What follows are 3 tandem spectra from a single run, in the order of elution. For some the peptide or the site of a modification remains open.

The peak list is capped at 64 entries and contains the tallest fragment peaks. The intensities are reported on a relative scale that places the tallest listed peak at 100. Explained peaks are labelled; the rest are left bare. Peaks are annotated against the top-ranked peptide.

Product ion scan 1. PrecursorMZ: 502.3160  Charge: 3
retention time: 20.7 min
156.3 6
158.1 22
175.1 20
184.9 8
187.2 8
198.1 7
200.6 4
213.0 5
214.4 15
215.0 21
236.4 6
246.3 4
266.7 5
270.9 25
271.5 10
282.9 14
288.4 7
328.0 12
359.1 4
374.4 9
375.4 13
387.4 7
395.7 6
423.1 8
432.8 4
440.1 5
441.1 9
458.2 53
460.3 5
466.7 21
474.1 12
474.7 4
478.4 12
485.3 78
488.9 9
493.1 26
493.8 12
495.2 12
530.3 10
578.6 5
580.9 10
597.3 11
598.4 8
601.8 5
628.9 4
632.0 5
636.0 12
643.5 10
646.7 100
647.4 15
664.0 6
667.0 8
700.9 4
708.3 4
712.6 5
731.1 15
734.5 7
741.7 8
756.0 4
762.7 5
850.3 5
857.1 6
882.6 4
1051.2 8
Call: no confident match

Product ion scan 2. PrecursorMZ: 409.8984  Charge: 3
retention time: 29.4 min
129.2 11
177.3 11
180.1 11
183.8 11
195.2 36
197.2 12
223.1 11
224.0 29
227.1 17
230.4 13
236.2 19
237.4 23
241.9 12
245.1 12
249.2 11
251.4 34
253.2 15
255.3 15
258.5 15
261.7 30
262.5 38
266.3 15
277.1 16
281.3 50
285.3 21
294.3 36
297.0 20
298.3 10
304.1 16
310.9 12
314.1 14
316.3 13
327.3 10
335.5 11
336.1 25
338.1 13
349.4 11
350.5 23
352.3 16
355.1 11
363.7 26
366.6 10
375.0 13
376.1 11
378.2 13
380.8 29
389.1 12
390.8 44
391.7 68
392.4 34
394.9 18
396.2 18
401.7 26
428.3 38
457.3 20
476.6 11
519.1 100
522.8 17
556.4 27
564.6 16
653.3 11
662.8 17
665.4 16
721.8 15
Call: unidentified

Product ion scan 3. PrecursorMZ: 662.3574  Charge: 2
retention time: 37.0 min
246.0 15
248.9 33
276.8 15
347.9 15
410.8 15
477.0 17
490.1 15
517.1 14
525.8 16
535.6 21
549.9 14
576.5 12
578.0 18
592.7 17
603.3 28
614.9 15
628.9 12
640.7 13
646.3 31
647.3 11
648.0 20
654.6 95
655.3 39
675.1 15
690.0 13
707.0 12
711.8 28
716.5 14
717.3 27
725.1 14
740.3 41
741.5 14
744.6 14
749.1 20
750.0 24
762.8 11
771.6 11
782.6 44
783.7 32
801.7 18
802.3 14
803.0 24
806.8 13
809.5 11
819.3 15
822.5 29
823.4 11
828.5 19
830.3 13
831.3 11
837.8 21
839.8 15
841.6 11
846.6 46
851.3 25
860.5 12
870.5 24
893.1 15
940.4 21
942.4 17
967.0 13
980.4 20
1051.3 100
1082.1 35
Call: unidentified

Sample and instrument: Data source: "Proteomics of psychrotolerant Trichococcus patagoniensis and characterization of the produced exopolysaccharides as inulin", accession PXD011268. Taxon: Trichococcus patagoniensis. Enzymatic digestion was performed using trypsin. The mass spectrometer used was LTQ Orbitrap, with CID as the fragmentation method. Fragment tolerance: 0.5 m/z.